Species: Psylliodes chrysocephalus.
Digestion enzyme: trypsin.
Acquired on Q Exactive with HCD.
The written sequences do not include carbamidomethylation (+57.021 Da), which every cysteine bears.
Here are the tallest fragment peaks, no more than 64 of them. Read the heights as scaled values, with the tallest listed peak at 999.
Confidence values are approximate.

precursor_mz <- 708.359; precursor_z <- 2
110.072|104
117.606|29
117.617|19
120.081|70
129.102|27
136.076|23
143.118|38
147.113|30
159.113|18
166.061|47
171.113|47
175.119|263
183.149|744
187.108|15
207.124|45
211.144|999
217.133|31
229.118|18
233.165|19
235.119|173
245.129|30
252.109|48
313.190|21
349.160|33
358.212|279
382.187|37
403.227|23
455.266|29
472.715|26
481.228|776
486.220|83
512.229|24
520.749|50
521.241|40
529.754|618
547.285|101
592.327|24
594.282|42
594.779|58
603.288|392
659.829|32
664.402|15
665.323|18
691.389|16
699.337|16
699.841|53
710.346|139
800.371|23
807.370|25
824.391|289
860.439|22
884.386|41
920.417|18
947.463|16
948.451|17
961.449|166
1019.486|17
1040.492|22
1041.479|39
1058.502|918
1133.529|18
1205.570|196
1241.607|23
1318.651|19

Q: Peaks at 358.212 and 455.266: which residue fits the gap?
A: The gap comes to 97.054. The residue that fits is proline (P), residue mass 97.053.

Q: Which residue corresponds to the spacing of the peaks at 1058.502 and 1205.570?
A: Observed 147.068, residue mass 147.068, matched to phenylalanine (F).

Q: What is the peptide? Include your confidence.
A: PIFPHNYGSLDR (near certain, 99%)

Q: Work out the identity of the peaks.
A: Imm-H (110.072), Imm-F (120.081), Imm-Y (136.076), y1 (175.119), a2 (183.149), int PH-CO (207.124), b2 (211.144), int FP-CO (217.133), int LD (229.118), int PH (235.119), int FP (245.129), int HN (252.109), int PHN (349.160), b3 (358.212), int FPH (382.187), y3 (403.227), b4 (455.266), y8-NH3(2+) (472.715), y8(2+) (481.228), int PHNY (512.229), y9-H2O(2+) (520.749), y9-NH3(2+) (521.241), y9(2+) (529.754), y5 (547.285), b5 (592.327), y10-H2O(2+) (594.282), y10-NH3(2+) (594.779), y10(2+) (603.288), y11(2+) (659.829), precursor-NH3(2+) (699.841), y6 (710.346), y7-NH3 (807.370), y7 (824.391), y8 (961.449), y9-H2O (1040.492), y9-NH3 (1041.479), y9 (1058.502), y10 (1205.570), y11 (1318.651)

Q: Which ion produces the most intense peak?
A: Ion b2 is the peak at m/z 211.144: the first 2 residues (PI), charge 1+.

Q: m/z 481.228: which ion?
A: Peak m/z 481.228 -> y8(2+): the last 8 residues (HNYGSLDR), charge 2+.

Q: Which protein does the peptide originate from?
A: Myofilin (PSYICH_LOCUS15409, A0A9P0D7X3), residues 99 to 110.